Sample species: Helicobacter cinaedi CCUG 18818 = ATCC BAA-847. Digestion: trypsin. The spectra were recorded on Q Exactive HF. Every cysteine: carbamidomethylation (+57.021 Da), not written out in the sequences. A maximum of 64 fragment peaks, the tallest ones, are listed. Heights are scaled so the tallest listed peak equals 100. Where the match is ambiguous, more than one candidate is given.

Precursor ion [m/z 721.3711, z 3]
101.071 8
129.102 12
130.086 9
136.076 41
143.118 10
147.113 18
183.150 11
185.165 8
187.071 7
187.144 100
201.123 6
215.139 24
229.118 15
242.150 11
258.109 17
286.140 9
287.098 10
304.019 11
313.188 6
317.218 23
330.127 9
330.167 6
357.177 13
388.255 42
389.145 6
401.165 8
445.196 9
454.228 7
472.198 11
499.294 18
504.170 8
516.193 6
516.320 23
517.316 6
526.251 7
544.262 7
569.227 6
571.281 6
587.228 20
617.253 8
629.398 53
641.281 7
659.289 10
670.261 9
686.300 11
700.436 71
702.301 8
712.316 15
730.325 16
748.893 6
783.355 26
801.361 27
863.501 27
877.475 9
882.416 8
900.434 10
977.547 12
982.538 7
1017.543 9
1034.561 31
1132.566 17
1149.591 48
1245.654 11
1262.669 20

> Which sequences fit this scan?
TLDDVDAAVIN(deam)GNYALQAGLK [0.99]

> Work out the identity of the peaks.
101.071 imm(Q); 129.102 y1-H2O; 130.086 y1-NH3; 136.076 imm(Y); 147.113 y1; 187.071 internal-DA; 187.144 a2; 201.123 internal-LD-CO; 215.139 b2; 229.118 internal-LD; 242.150 internal-LQ; 258.109 internal-DAA; 286.140 internal-VDA; 287.098 internal-N(deam)GN; 313.188 internal-ALQ; 317.218 y3; 330.167 b3; 357.177 internal-VDAA; 388.255 y4; 401.165 internal-DVDA; 445.196 b4; 499.294 y5-NH3; 516.320 y5; 526.251 b5-H2O; 544.262 b5; 629.398 y6; 641.281 b6-H2O; 659.289 b6; 700.436 y7; 712.316 b7-H2O; 730.325 b7; 783.355 b8-H2O; 801.361 b8; 863.501 y8; 882.416 b9-H2O; 900.434 b9; 977.547 y9; 1017.543 y10-NH3; 1034.561 y10; 1132.566 y11-NH3; 1149.591 y11; 1245.654 y12-NH3; 1262.669 y12

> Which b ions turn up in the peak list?
b2, b3, b4, b5, b6, b7, b8 and b9.

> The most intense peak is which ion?
m/z 187.144 is assigned as a2, that is, the first 2 residues (TL), charge 1+, minus CO.

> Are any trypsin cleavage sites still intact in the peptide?
None present.

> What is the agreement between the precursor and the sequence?
Calculated m/z 721.3707 implies an error of +0.6 ppm.